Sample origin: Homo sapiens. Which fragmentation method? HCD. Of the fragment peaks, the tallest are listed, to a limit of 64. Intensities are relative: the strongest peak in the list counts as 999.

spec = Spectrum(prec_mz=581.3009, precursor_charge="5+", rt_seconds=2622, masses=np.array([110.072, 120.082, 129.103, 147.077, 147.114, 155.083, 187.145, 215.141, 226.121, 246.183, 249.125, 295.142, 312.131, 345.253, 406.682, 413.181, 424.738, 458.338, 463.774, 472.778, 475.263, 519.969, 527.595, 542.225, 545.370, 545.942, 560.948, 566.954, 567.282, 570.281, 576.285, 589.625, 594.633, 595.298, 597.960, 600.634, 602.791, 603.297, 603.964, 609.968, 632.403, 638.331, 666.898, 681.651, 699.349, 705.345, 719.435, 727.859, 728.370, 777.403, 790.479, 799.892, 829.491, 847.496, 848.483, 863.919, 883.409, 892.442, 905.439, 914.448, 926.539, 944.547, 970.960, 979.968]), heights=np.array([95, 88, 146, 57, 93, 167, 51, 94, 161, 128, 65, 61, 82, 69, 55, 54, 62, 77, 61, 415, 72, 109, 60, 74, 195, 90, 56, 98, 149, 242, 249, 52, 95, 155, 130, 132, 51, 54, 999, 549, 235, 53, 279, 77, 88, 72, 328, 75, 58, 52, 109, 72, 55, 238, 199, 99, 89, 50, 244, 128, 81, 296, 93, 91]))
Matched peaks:
ion	m/z
y1 +K	147.114
y2 +V	246.183
y3 +V	345.253
y4 +L	458.338
y5 +S	545.370
y6 +S	632.403
y7 +S	719.435
y8 +A	790.479
y9 +G	847.496
y10 +P	944.547
y10^2	472.778
b3 +SSH	312.131
b4 +T	413.181
b5 +E	542.225
b8^2 +AQA	406.682
b12^2	602.791
b14^2 +LH	727.859
b16^2 +GS	799.892
b17^2 +Q	863.919
b17^3	576.285
b18^2 +T	914.448
b18^3	609.968
b19^2 +M	979.968
y1-H2O	129.103
y9-H2O	829.491
y10-H2O	926.539
y10-H2O^2	463.774
b18-H2O^2	905.439
b19-H2O^2	970.960
a2	147.077
PG internal	155.083
PGA internal	226.121
imm. H	110.072
b12^2 13C	603.297
Sequence: SSHTEAQAAIHALHGSQTMPGASSSLVVK (0.99)
Precursor error: +9.6 ppm
Intensity explained: 56%
Bonds covered: 19 of 28
Organism: Homo sapiens
Neutral mass: 2901.468 Da